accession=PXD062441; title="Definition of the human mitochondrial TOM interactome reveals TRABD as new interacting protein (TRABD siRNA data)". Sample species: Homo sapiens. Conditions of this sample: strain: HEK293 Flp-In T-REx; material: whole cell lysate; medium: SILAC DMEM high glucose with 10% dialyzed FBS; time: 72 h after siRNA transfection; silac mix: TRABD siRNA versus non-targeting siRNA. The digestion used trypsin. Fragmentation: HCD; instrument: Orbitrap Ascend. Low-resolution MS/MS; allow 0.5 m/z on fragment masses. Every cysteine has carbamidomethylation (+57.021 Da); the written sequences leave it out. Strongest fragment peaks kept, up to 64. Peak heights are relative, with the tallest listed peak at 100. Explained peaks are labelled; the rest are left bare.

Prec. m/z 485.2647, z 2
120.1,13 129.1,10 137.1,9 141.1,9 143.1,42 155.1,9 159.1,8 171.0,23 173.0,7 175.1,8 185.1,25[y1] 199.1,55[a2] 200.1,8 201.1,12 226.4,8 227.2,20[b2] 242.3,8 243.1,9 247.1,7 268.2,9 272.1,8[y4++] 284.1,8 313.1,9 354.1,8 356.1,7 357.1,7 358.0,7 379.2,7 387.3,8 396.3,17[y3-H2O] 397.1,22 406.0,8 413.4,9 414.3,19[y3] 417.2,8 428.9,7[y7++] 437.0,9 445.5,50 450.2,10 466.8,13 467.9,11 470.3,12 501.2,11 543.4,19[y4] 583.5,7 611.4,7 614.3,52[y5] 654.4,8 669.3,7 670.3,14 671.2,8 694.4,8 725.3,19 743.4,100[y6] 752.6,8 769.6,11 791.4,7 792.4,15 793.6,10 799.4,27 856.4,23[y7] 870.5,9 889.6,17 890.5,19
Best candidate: LLEAETQR(+10)
Confidence in the match: confident, 99%
Formula: C34[13C]6H70N8[15N]4O15
Theoretical neutral mass: 968.5166 Da
Bonds covered: 6 of 7
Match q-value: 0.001
From protein: Epiplakin (EPPK1, P58107)